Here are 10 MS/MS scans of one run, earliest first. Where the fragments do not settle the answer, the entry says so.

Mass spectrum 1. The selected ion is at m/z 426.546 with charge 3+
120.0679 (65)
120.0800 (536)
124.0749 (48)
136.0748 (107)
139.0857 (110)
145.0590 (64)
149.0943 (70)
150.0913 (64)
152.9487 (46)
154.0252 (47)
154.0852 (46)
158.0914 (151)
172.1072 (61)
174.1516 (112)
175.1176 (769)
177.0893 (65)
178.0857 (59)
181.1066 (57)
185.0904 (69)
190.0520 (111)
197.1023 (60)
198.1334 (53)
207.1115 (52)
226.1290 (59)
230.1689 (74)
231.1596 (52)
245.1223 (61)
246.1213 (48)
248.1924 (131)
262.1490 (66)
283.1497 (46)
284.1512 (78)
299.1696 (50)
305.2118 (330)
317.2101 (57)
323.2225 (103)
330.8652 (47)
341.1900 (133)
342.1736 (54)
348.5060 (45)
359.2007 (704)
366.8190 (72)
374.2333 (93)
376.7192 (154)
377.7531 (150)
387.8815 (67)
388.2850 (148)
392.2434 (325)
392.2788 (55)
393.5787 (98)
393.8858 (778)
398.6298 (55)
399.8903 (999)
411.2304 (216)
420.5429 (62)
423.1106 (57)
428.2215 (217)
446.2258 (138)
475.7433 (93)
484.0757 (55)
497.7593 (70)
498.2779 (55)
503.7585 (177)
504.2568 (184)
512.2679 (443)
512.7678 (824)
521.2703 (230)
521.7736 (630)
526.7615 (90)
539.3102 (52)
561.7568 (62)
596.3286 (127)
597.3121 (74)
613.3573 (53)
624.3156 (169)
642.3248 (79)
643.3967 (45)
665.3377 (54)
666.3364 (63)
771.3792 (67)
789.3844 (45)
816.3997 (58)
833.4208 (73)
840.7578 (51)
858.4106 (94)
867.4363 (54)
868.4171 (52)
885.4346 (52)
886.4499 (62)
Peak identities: 120.0800 (immonium F) | 158.0914 (y1-17) | 175.1176 (y1) | 245.1223 (y2-17) | 262.1490 (y2) | 305.2118 (cleaved tag) | 341.1900 (y3-18) | 342.1736 (y3-17) | 359.2007 (y3) | 376.7192 (b4^2) | 392.2434 (b1) | 393.8858 (p-98^3) | 411.2304 (b5-98^2) | 420.5429 (p-18^3) | 428.2215 (y4-98) | 539.3102 (b2) | 596.3286 (b3)
Top candidate: [+304.2071]-SFGRS[+79.9663]PSR [99%]

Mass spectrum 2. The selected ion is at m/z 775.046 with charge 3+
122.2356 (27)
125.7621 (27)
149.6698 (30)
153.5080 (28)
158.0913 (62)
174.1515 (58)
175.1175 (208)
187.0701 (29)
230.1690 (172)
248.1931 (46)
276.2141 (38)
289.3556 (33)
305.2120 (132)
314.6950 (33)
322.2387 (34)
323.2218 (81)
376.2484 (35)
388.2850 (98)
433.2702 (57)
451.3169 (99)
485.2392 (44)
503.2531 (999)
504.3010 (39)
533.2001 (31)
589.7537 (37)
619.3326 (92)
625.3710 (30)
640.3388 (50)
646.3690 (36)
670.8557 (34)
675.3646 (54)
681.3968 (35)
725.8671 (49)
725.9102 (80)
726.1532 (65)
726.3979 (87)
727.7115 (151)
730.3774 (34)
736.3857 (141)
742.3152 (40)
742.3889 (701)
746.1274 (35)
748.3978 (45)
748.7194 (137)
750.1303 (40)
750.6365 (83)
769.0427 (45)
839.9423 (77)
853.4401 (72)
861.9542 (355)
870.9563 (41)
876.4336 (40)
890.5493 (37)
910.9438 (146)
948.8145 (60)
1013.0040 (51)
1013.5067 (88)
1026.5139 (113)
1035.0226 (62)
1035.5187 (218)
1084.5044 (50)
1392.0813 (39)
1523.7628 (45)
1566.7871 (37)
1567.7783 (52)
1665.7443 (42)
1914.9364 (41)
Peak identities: 158.0913 (y1-17) | 175.1175 (y1) | 187.0701 (AD internal) | 305.2120 (cleaved tag) | 433.2702 (b1) | 485.2392 (y5-18) | 503.2531 (y5) | 504.3010 (b2) | 619.3326 (b3) | 675.3646 (y10^2) | 742.3889 (p-98^3) | 769.0427 (p-18^3) | 861.9542 (b11-98^2) | 876.4336 (b6-98) | 910.9438 (b11^2)
Top candidate: [+304.2071]-QADS[+79.9663]TSIGK[+304.2071]EDPGSSR [45%] or [+304.2071]-QADSTS[+79.9663]IGK[+304.2071]EDPGSSR [35%] or [+304.2071]-QADST[+79.9663]SIGK[+304.2071]EDPGSSR [10%]
These differ only in where the modification sits.

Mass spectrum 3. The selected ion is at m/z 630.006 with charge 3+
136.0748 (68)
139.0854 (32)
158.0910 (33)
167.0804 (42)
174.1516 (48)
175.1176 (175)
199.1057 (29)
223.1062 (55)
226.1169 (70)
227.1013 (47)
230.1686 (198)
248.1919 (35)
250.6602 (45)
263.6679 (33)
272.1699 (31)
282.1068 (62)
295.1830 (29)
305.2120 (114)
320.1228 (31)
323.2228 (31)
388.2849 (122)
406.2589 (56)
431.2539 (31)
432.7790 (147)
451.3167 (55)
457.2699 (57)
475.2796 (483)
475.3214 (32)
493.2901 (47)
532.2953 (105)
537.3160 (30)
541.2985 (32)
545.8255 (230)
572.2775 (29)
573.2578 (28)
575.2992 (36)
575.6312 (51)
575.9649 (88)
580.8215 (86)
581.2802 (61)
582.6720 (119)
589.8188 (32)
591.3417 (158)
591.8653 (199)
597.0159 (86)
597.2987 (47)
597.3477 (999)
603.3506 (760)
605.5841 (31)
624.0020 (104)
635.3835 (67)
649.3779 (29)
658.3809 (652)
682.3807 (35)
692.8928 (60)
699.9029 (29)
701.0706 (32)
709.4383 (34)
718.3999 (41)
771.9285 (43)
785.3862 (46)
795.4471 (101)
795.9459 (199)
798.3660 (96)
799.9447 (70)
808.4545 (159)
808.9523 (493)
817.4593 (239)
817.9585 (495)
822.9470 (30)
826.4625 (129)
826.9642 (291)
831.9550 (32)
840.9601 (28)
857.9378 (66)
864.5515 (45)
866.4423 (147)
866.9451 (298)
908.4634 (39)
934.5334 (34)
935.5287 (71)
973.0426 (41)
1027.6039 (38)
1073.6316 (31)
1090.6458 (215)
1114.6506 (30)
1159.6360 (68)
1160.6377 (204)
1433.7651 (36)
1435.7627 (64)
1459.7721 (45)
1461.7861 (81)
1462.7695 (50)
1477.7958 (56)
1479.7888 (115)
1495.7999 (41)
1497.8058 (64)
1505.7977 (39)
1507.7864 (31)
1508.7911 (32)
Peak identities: 158.0910 (y1-17) | 175.1176 (y1) | 305.2120 (cleaved tag) | 406.2589 (b1) | 432.7790 (y5^2) | 475.2796 (b2-98) | 537.3160 (y7-17^2) | 545.8255 (y7^2) | 573.2578 (b2) | 597.3477 (p-98^3) | 624.0020 (p-18^3) | 649.3779 (y9-18^2) | 658.3809 (y9^2) | 692.8928 (y10-98^2) | 798.3660 (b4) | 808.4545 (b10-98^2) | 864.5515 (y5) | 1090.6458 (y7)
Top candidate: [+304.2071]-TS[+79.9663]PQPESGIK[+304.2071]R [99%]

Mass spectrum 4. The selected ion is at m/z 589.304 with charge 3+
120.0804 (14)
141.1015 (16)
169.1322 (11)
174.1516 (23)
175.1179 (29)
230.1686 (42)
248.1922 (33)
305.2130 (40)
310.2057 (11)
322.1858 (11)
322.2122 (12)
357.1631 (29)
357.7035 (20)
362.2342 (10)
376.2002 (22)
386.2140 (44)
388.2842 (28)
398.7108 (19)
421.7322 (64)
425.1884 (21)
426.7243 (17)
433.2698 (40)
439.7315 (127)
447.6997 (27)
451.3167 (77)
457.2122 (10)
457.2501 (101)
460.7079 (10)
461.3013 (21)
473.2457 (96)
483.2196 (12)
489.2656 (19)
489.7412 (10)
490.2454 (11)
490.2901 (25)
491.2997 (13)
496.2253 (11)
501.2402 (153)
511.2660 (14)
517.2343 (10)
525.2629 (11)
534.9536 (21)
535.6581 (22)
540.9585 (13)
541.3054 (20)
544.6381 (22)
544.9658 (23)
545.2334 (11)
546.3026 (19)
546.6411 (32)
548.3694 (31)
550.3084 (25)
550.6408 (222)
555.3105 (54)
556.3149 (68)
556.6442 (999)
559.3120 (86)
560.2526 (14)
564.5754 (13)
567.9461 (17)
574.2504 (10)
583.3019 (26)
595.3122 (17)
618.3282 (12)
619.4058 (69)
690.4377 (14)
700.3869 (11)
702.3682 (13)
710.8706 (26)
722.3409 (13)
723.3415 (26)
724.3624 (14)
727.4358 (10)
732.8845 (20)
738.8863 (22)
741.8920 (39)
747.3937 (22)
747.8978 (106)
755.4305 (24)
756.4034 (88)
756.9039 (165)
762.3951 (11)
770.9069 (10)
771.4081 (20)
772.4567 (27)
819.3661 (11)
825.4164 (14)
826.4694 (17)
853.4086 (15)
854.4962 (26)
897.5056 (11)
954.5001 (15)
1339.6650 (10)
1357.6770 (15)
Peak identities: 120.0804 (immonium F) | 305.2130 (cleaved tag) | 310.2057 (y3^2) | 433.2698 (y5^2) | 451.3167 (y1) | 525.2629 (b6-98^2) | 548.3694 (y2) | 555.3105 (a2) | 556.6442 (p-98^3) | 574.2504 (b6^2) | 583.3019 (b2) | 619.4058 (y3)
Top candidate: [+304.2071]-DYHT[+79.9663]VFAPK[+304.2071] [80%] or [+304.2071]-DY[+79.9663]HTVFAPK[+304.2071] [10%]
These differ only in where the modification sits.

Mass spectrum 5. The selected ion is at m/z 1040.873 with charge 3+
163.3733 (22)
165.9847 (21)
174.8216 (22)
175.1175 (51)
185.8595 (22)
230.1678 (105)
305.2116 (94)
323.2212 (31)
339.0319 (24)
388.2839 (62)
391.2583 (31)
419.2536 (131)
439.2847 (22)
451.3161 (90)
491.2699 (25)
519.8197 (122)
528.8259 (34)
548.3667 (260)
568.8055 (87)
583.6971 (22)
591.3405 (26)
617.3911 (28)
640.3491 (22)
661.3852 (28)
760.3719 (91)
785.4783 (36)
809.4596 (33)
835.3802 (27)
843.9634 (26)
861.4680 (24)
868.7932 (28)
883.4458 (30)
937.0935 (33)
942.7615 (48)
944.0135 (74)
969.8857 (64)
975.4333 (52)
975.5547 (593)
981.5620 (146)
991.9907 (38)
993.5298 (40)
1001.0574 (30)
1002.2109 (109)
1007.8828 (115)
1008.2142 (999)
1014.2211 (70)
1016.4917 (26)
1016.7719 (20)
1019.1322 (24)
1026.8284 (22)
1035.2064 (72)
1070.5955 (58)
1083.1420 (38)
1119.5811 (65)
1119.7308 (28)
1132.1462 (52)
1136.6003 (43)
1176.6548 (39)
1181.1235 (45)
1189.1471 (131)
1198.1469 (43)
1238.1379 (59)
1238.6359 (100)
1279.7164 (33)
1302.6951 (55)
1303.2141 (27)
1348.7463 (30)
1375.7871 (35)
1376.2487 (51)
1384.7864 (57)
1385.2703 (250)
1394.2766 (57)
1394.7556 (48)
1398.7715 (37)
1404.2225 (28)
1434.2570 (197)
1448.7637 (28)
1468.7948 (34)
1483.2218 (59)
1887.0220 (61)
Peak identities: 305.2116 (cleaved tag) | 391.2583 (a1) | 419.2536 (b1) | 451.3161 (y1) | 519.8197 (y7-98^2) | 548.3667 (y2) | 568.8055 (y7^2) | 617.3911 (y3-98) | 640.3491 (b6^2) | 760.3719 (b4) | 785.4783 (y5-98) | 843.9634 (b10-18^2) | 883.4458 (y5) | 944.0135 (b12-98^2) | 1008.2142 (p-98^3) | 1070.5955 (b14-98^2) | 1119.5811 (b14^2) | 1136.6003 (y7) | 1181.1235 (y15^2) | 1238.1379 (b17-98^2) | 1238.6359 (y16^2) | 1302.6951 (y18-98^2) | 1887.0220 (b12-98)
Top candidate: [+304.2071]-NPEDK[+304.2071]SPQLSLS[+79.9663]PRPAS[+79.9663]PK[+304.2071] [70%] or [+304.2071]-NPEDK[+304.2071]SPQLS[+79.9663]LSPRPAS[+79.9663]PK[+304.2071] [30%]
These differ only in where the modification sits.

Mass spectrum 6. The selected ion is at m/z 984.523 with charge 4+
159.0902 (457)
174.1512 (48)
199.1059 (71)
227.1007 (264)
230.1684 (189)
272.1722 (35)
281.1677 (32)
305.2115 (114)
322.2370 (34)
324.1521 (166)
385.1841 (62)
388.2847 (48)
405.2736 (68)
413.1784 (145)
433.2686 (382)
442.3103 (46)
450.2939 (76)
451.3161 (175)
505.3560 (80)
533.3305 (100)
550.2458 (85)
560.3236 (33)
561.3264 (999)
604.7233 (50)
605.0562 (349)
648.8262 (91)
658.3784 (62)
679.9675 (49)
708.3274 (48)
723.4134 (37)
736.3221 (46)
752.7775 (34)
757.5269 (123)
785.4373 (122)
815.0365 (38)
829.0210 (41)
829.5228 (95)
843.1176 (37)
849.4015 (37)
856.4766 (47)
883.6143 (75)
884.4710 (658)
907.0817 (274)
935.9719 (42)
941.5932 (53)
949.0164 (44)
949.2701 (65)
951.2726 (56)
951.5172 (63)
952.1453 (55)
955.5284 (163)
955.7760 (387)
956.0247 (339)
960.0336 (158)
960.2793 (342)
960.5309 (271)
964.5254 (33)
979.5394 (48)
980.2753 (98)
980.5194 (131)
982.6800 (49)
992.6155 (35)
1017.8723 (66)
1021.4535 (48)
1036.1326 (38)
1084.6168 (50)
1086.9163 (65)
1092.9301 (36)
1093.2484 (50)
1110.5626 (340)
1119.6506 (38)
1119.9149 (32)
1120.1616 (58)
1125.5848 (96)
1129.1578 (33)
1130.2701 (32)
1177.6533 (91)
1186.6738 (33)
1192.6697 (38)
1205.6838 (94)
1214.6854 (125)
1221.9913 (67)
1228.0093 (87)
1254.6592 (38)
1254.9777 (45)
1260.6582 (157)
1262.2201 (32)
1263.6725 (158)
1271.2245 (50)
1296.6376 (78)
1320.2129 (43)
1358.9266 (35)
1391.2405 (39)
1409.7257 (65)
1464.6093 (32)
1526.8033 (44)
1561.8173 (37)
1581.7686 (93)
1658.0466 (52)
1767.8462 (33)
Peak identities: 159.0902 (immonium W) | 199.1059 (PE-28 internal) | 227.1007 (PE internal) | 305.2115 (cleaved tag) | 324.1521 (PPE internal) | 405.2736 (a1) | 413.1784 (PEW internal) | 433.2686 (b1) | 442.3103 (y2^2) | 451.3161 (y1) | 505.3560 (y5^3) | 533.3305 (a2) | 550.2458 (PPEPE internal) | 561.3264 (b2) | 605.0562 (y8^3) | 658.3784 (b3) | 723.4134 (y11^3) | 736.3221 (PPEPEW internal) | 757.5269 (y5^2) | 785.4373 (y13^3) | 815.0365 (y6^2) | 856.4766 (a5) | 883.6143 (y2) | 884.4710 (b5) | 907.0817 (y8^2) | 941.5932 (y9-98^2) | 960.0336 (p-98^4) | 960.2793 (p-98^4 13C) | 960.5309 (p-98^4 13C2) | 982.6800 (y3) | 1017.8723 (y19^3) | 1084.6168 (y11^2) | 1110.5626 (b7) | 1125.5848 (y22^3) | 1177.6533 (y13^2) | 1214.6854 (y15-98^2) | 1254.6592 (y15-18^2) | 1263.6725 (y15^2) | 1271.2245 (y16-98^2) | 1296.6376 (b8) | 1320.2129 (y16^2) | 1409.7257 (b9) | 1581.7686 (b11) | 1767.8462 (b13)
Top candidate: [+304.2071]-QQPPEPEWIGDGESTS[+79.9663]PSDK[+304.2071]VVK[+304.2071]K[+304.2071] [95%]

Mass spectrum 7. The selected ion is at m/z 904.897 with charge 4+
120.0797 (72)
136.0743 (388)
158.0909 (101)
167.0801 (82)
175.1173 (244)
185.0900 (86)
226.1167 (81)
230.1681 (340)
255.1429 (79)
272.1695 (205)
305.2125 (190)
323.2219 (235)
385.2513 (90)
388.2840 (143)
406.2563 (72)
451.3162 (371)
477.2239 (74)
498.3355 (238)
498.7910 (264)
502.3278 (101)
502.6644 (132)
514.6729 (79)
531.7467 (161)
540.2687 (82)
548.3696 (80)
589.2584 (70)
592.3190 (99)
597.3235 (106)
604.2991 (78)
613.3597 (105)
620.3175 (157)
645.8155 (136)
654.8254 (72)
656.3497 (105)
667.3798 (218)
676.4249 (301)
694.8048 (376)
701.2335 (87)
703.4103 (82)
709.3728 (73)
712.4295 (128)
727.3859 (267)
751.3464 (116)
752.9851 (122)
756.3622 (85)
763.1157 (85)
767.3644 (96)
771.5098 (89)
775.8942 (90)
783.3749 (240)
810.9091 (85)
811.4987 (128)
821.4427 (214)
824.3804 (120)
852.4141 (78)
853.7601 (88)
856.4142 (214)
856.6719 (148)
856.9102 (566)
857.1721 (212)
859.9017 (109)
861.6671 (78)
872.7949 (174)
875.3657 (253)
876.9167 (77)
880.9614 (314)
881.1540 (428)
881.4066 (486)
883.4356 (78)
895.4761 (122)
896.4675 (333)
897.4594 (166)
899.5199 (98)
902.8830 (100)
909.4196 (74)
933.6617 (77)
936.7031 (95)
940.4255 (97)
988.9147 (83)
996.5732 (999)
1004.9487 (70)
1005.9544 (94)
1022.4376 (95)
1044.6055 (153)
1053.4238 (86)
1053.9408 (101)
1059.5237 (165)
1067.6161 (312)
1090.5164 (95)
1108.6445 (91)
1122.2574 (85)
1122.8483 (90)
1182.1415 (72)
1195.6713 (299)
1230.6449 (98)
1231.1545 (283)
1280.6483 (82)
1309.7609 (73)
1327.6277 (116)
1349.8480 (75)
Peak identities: 120.0797 (immonium F) | 136.0743 (immonium Y) | 305.2125 (cleaved tag) | 451.3162 (y1) | 767.3644 (y11^2) | 859.9017 (y13^2) | 897.4594 (b5)
Top candidate: [+304.2071]-DC[+57.0215]FGLY[+79.9663]GEPSEGTTGQAESSC[+57.0215]HPGEQK[+304.2071] [45%] or [+304.2071]-PC[+57.0215]S[+79.9663]HSC[+57.0215]HNAPGRFSC[+57.0215]SC[+57.0215]PVGFALARDER [15%] or [+304.2071]-DC[+57.0215]FGLYGEPS[+79.9663]EGTTGQAESSC[+57.0215]HPGEQK[+304.2071] [10%]

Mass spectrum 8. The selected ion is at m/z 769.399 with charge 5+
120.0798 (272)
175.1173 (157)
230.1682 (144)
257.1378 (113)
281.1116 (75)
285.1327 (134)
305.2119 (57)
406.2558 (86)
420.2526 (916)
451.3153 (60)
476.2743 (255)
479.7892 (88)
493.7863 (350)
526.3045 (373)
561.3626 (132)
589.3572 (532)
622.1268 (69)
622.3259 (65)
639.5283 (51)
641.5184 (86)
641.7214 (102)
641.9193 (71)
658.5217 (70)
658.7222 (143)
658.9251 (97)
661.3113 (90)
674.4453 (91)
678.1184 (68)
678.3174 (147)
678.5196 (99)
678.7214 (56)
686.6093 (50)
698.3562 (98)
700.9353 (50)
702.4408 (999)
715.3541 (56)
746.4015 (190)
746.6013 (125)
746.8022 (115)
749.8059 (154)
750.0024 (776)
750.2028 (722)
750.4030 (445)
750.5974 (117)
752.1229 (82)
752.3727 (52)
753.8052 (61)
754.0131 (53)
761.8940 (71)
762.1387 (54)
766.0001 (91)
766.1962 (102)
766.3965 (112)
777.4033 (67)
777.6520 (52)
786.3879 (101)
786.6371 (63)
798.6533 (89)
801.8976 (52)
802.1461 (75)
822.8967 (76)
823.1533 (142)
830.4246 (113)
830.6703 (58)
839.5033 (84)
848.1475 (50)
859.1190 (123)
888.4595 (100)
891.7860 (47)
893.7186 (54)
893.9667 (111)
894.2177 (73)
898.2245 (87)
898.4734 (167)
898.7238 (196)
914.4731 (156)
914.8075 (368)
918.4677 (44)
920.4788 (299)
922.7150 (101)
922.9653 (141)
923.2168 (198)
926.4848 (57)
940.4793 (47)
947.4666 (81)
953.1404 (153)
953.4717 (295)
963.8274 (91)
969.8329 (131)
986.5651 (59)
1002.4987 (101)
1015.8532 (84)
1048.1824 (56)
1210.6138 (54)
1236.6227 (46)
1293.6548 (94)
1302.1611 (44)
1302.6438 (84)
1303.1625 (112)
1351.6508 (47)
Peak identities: 120.0798 (immonium F) | 175.1173 (y1) | 305.2119 (cleaved tag) | 420.2526 (b5^2) | 476.2743 (b2) | 493.7863 (b6^2) | 526.3045 (y4) | 561.3626 (a3) | 589.3572 (b3) | 674.4453 (a4) | 698.3562 (y6) | 702.4408 (b4) | 749.8059 (p-98^5) | 777.4033 (b12-98^2) | 839.5033 (b5) | 940.4793 (y8) | 953.1404 (y19^3) | 953.4717 (y19^3 13C) | 986.5651 (b6)
Top candidate: [+304.2071]-GNLLHFPS[+79.9663]SQGEEEK[+304.2071]EK[+304.2071]LEGDHTIR [50%] or [+304.2071]-GNLLHFPSS[+79.9663]QGEEEK[+304.2071]EK[+304.2071]LEGDHTIR [40%]
These differ only in where the modification sits.

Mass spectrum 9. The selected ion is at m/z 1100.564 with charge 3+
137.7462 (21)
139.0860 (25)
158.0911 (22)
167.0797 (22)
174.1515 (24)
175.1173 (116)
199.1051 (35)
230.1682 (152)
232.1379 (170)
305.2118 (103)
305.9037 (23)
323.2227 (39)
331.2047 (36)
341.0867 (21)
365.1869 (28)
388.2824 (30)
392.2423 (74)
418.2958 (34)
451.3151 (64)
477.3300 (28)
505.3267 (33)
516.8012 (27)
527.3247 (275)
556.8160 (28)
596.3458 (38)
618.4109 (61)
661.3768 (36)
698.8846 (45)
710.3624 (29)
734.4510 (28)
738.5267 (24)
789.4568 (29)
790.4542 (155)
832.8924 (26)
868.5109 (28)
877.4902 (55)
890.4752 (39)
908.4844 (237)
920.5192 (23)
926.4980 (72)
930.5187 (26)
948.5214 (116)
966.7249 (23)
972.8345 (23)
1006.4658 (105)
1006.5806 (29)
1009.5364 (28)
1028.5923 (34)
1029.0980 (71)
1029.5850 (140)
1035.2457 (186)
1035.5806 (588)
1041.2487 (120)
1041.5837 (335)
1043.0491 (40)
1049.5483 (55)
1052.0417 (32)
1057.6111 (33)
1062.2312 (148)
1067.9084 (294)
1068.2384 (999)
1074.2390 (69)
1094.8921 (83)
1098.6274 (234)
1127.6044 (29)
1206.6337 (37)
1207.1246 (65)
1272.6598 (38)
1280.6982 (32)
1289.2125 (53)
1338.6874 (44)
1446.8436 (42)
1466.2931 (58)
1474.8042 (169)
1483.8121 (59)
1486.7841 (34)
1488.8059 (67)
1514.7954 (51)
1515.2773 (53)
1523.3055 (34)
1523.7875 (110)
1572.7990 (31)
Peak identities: 158.0911 (y1-17) | 175.1173 (y1) | 232.1379 (y2) | 305.2118 (cleaved tag) | 331.2047 (y3) | 365.1869 (HLN internal) | 392.2423 (b1) | 477.3300 (a2) | 505.3267 (b2) | 527.3247 (y5) | 596.3458 (y6-98) | 618.4109 (b3) | 698.8846 (b11^2) | 790.4542 (b5) | 877.4902 (b6) | 908.4844 (y9-98) | 930.5187 (b7-18) | 948.5214 (b7) | 1006.4658 (y9) | 1028.5923 (b14^2) | 1029.0980 (b14^2 13C) | 1067.9084 (p-98^3) | 1068.2384 (p-98^3 13C) | 1094.8921 (p-17^3) | 1098.6274 (b16-98^2) | 1206.6337 (y20-98^2)
Top candidate: [+304.2071]-SLLGDSAPTLHLNK[+304.2071]GT[+79.9663]PSQS[+79.9663]PVVGR [95%]

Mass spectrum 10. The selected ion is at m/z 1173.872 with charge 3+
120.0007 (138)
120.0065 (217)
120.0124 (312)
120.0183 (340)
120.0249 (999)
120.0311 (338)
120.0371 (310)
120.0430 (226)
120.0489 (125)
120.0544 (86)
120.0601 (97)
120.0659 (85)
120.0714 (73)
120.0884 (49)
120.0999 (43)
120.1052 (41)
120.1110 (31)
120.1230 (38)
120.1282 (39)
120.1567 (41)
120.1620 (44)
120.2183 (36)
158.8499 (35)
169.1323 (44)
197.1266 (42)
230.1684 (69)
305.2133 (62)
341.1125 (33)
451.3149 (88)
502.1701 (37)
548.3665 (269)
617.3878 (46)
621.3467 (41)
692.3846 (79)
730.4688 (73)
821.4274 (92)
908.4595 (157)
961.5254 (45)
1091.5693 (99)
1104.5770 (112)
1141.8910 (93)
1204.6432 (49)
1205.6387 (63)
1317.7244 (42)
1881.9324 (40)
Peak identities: 305.2133 (cleaved tag) | 451.3149 (y1) | 548.3665 (y2) | 617.3878 (y3-98) | 621.3467 (b4) | 692.3846 (b5) | 730.4688 (y4-98) | 821.4274 (b6) | 908.4595 (b7) | 1091.5693 (y7-98) | 1104.5770 (b9) | 1204.6432 (y8-98) | 1205.6387 (y8-98 13C) | 1317.7244 (y9-98)
Top candidate: [+304.2071]-GSATAESPVAC[+57.0215]SNSC[+57.0215]SSFILMDDLS[+79.9663]PK[+304.2071] [90%]

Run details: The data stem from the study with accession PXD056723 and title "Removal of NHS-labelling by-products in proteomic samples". The study covers Homo sapiens and Bos taurus. Conditions of this sample: strain: Expi293; material: cell line tryptic peptides; treatment: pooled quench conditions; extract: phosphopeptide enriched (Zr IMAC); pooled channels: Tris, hydroxylamine, methylamine quench. Digested with trypsin. Fragmentation by HCD; spectra measured on Orbitrap Ascend.